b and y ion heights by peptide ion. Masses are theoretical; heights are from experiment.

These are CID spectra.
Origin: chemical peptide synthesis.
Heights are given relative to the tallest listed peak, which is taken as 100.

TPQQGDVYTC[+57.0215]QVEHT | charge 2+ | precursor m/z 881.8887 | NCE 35
257.12 (4) = y2
327.17 (3) = b3
386.17 (7) = y3
455.22 (13) = b4
485.24 (9) = y4
512.25 (6) = b5
519.22 (1) = y8^2+
613.29 (7) = y5
626.27 (1) = y10^2+
627.27 (23) = b6
718.81 (2) = y12^2+
726.34 (18) = b7
773.32 (70) = y6
782.84 (26) = y13^2+
822.36 (63) = b14^2+
831.36 (56) = y14^2+
874.37 (30) = y7
889.41 (5) = b8
990.45 (7) = b9
1037.44 (100) = y8
1136.50 (39) = y9
1150.48 (4) = b10
1251.53 (14) = y10
1278.54 (6) = b11
1308.55 (58) = y11
1377.61 (12) = b12
1436.61 (15) = y12
1506.65 (17) = b13
1564.67 (4) = y13
1661.72 (1) = y14

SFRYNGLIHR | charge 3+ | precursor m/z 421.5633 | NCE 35
156.59 (13) = y2^2+
175.12 (45) = y1
196.11 (1) = b3^2+
213.13 (29) = y3^2+
235.11 (5) = b2
269.68 (13) = y4^2+
298.19 (12) = y5^2+
312.18 (100) = y2
334.66 (5) = b5^2+
355.21 (18) = y6^2+
363.17 (12) = b6^2+
391.21 (10) = b3
425.26 (37) = y3
436.74 (3) = y7^2+
476.26 (3) = b8^2+
514.79 (44) = y8^2+
538.35 (15) = y4
544.79 (8) = b9^2+
554.27 (6) = b4
588.33 (12) = y9^2+
595.37 (12) = y5
668.32 (7) = b5
709.41 (3) = y6
725.34 (41) = b6
838.42 (26) = b7
872.47 (1) = y7
951.50 (4) = b8

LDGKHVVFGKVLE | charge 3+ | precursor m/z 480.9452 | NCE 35
148.06 (6) = y1
229.12 (9) = b2
261.14 (4) = y2
273.17 (1) = y5^2+
276.15 (1) = b5^2+
286.14 (1) = b3
325.68 (8) = b6^2+
346.70 (8) = y6^2+
360.21 (1) = y3
375.22 (54) = b7^2+
396.24 (8) = y7^2+
414.23 (2) = b4
448.75 (9) = b8^2+
488.31 (2) = y4
514.30 (6) = y9^2+
541.31 (4) = b10^2+
545.33 (23) = y5
551.29 (5) = b5
578.35 (1) = y10^2+
590.85 (23) = b11^2+
606.86 (28) = y11^2+
647.39 (100) = b12^2+
650.36 (16) = b6
664.37 (61) = y12^2+
692.40 (64) = y6
749.43 (5) = b7
791.47 (10) = y7
890.53 (1) = y8
896.50 (1) = b8
953.52 (1) = b9
1027.59 (1) = y9
1180.68 (1) = b11

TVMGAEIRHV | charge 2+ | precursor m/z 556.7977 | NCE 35
201.12 (10) = b2
255.15 (5) = y2
327.19 (1) = y5^2+
332.16 (2) = b3
362.71 (1) = y6^2+
389.19 (3) = b4
391.22 (7) = y7^2+
411.25 (11) = y3
429.73 (1) = b8^2+
456.74 (100) = y8^2+
460.22 (2) = b5
498.26 (25) = b9^2+
506.27 (3) = y9^2+
524.33 (14) = y4
589.27 (2) = b6
653.37 (15) = y5
702.35 (1) = b7
724.41 (8) = y6
781.43 (29) = y7
858.45 (10) = b8
912.47 (35) = y8
995.51 (1) = b9
1011.54 (1) = y9

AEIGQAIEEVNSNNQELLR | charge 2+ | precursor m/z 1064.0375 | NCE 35
314.17 (1) = b3
371.19 (1) = b4
401.29 (9) = y3
499.25 (6) = b5
530.33 (10) = y4
544.28 (1) = y9^2+
570.29 (9) = b6
658.33 (10) = y11^2+
658.39 (10) = y5
683.37 (14) = b7
722.85 (1) = y12^2+
772.43 (20) = y6
812.41 (12) = b8
878.94 (2) = y15^2+
886.47 (26) = y7
907.46 (11) = y16^2+
941.46 (19) = b9
973.51 (47) = y8
1028.52 (1) = y18^2+
1040.53 (41) = b10
1087.55 (100) = y9
1154.57 (16) = b11
1186.62 (38) = y10
1241.60 (10) = b12
1315.66 (39) = y11
1355.64 (5) = b13
1444.70 (57) = y12
1469.69 (5) = b14
1557.79 (22) = y13
1597.75 (5) = b15
1628.82 (14) = y14
1726.79 (5) = b16
1756.88 (1) = y15
1813.90 (1) = y16
1839.87 (4) = b17
1926.99 (1) = y17
1952.96 (8) = b18